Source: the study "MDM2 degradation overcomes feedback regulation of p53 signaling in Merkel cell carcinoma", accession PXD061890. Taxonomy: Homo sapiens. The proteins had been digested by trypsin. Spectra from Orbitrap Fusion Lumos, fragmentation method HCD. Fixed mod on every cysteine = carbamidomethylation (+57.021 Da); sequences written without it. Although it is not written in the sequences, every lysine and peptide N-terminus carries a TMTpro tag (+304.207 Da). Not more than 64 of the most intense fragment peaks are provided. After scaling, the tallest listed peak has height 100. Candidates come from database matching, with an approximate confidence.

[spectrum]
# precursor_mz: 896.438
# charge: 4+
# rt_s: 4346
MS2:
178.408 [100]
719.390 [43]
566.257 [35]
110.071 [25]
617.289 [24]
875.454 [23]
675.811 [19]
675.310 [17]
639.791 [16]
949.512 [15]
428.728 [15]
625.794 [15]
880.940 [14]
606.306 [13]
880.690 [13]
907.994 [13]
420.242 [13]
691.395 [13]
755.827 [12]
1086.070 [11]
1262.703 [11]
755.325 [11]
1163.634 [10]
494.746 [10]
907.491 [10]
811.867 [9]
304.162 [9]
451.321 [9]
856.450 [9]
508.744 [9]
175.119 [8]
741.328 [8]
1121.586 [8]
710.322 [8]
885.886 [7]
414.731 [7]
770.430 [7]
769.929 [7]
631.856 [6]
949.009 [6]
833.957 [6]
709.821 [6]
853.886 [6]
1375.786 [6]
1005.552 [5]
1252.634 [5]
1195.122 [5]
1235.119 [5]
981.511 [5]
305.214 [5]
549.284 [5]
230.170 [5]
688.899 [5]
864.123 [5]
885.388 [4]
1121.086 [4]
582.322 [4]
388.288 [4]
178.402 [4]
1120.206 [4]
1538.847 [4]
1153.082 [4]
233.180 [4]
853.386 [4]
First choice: DEGLHCDFACLM[Oxidation]FQYLVNKPSEER (secure, 99%)
Mods: oxidation on M12 | Backbone bonds with an ion: 20 of 23 | Protein match: Ribonucleoside-diphosphate reductase subunit M2 B (RRM2B, Q7LG56) | Location: 227-250 | Organism: Homo sapiens | Observed mass: 3581.723 Da | Stretches of unproven order: N18-K19, P20-E22
Peak labels: immonium H (110.071) | y1 (175.119) | y2 (304.162) | tag ion (305.214) | b1 (420.242) | b5^2+ (428.728) | b6^2+ (508.744) | b2 (549.284) | b7^2+ (566.257) | y7^2+ (582.322) | b3 (606.306) | y5 (617.289) | y8^2+ (631.856) | b8^2+ (639.791) | b9^2+ (675.310) | b9^2+ isotope (675.811) | a4 (691.395) | b4 (719.390) | b10^2+ (755.325) | b10^2+ isotope (755.827) | y10^2+ (769.929) | y10^2+ isotope (770.430) | b11^2+ (811.867) | y11^2+ (833.957) | b5 (856.450) | b12^2+ (885.388) | b12^2+ isotope (885.886) | y12^2+ (907.491) | y12^2+ isotope (907.994) | y16-CH4SO^2+ (1121.086) | y16-CH4SO^2+ isotope (1121.586) | y16^2+ (1153.082) | y7 (1163.634) | y8 (1262.703) | y9 (1375.786) | y10 (1538.847)